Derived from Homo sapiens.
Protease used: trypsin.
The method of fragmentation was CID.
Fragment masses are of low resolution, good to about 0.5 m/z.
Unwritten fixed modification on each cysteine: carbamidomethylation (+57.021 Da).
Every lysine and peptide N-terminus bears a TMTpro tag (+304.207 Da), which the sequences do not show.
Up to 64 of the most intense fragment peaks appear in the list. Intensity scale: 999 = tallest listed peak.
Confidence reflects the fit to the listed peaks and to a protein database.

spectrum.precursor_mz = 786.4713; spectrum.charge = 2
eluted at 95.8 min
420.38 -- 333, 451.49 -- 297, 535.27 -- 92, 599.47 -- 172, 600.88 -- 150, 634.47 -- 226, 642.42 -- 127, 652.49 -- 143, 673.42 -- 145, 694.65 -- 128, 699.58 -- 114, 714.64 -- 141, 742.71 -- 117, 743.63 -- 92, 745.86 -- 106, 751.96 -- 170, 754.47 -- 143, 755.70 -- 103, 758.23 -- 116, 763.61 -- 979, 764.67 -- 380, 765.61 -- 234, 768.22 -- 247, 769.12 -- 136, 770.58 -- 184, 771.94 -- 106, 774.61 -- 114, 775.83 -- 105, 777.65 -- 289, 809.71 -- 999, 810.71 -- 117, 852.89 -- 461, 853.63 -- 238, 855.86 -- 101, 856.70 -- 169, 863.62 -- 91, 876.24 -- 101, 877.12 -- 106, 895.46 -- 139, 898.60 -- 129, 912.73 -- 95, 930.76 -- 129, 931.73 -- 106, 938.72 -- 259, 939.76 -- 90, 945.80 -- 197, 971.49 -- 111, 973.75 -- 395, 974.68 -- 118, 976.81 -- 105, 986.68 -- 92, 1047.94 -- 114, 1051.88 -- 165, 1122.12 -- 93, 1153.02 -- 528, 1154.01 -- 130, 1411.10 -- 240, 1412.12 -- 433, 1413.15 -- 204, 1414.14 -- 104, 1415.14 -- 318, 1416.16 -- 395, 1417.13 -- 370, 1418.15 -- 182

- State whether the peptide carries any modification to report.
  No, there is none to report.

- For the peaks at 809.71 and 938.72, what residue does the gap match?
  The two peaks differ by 129.01; this matches glutamate (E), residue mass 129.04.

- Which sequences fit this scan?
  DTLEPLPTILR (99%)

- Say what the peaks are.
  {"809.71": "y(7)", "763.61": "b(4)", "1153.02": "y(10)", "973.75": "b(6)", "764.67": "b(4) isotope", "420.38": "b(1)", "777.65": "parent-H2O++", "938.72": "y(8)", "634.47": "b(3)", "599.47": "y(5)", "1051.88": "y(9)", "1154.01": "y(10) isotope", "694.65": "y(6)-H2O", "974.68": "b(6) isotope", "810.71": "y(7) isotope", "939.76": "y(8) isotope"}